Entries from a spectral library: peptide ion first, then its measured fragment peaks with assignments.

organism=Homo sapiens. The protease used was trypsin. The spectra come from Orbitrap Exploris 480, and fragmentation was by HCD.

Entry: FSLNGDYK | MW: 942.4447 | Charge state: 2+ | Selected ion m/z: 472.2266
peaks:
110.070,"4"
115.086,"3"
120.080,"100" [F immonium]
129.102,"23" [y1-H2O+]
130.086,"7" [y1-NH3+]
136.075,"9" [Y immonium]
143.117,"3"
147.058,"2"
147.112,"12" [y1+]
157.133,"2"
159.091,"2"
162.091,"7"
171.112,"2"
172.071,"5" [int NG]
173.127,"7" [int SL-CO]
175.087,"3"
175.118,"8"
183.112,"4" [int SL-H2O]
183.148,"2"
185.127,"2"
185.164,"8"
197.127,"2"
199.179,"3"
201.122,"5" [int SL]
207.112,"20" [a2+]
211.106,"2"
213.160,"3"
215.138,"3"
217.097,"3" [b2-H2O+]
226.117,"2"
227.174,"3"
228.132,"3" [int LN]
230.075,"2"
235.106,"7" [b2+]
243.132,"2"
255.143,"2"
272.169,"2"
287.097,"6" [int NGD]
301.654,"2"
310.174,"24" [y2+]
400.178,"3" [int LNGD]
425.199,"2" [y3+]
450.157,"2" [int NGDY]
464.260,"2"
478.250,"2"
482.221,"6" [y4+]
487.211,"2"
505.251,"2"
513.310,"2"
530.321,"2"
579.237,"4" [y5-NH3+]
596.264,"14" [y5+]
602.301,"8"
603.296,"2"
617.354,"2"
674.326,"2"
709.348,"14" [y6+]
713.354,"2"
719.381,"2"
720.379,"2"
731.341,"4"
778.367,"2" [y7-H2O+]
779.356,"2" [y7-NH3+]
796.377,"19" [y7+]
Assignment confidence: confident

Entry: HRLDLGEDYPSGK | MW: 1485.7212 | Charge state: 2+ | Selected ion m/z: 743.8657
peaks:
110.071,"7" [H immonium]
129.102,"14" [y1-H2O+]
130.086,"7" [y1-NH3+]
136.075,"17" [Y immonium]
147.112,"11" [y1+]
157.097,"2" [int PS-CO]
185.091,"4" [int PS]
186.123,"7" [y2-H2O+]
204.133,"25" [y2+]
224.102,"4" [int PSG-H2O]
242.112,"4" [int PSG]
260.121,"4"
273.156,"3" [y3-H2O+]
277.140,"6" [b2-NH3+]
283.140,"3"
291.165,"13" [y3+]
294.166,"7" [b2+]
301.149,"3"
352.198,"3"
370.207,"10" [y4-H2O+]
388.218,"65" [y4+]
407.250,"2" [b3+]
424.278,"2"
468.729,"27" [b8++]
522.276,"18" [b4+]
527.261,"2"
533.271,"4" [y5-H2O+]
534.268,"2"
536.261,"8"
541.255,"2" [b9-H2O++]
550.259,"8" [b9++]
551.279,"28" [y5+]
598.786,"4" [b10++]
633.298,"2" [b11-H2O++]
635.362,"5" [b5+]
666.309,"3" [y6+]
670.816,"2" [b12++]
692.382,"2" [b6+]
726.344,"2"
734.854,"9" [precursor-H2O++]
735.356,"10" [precursor-NH3++]
793.429,"3" [a7+]
821.423,"8" [b7+]
838.451,"3"
852.385,"3"
864.461,"4"
918.445,"4" [b8-H2O+]
919.430,"7" [b8-NH3+]
936.450,"100" [b8+]
947.427,"2"
965.456,"6" [y9+]
1071.517,"11" [a9+]
1081.491,"2"
1082.480,"4" [b9-NH3+]
1093.472,"3"
1099.513,"46" [b9+]
1193.564,"3" [y11+]
1238.565,"2"
1255.598,"3" [a11+]
1265.592,"4" [b11-H2O+]
1283.596,"3" [b11+]
1312.630,"2" [a12+]
1340.613,"4" [b12+]
1358.637,"4"
Assignment confidence: confident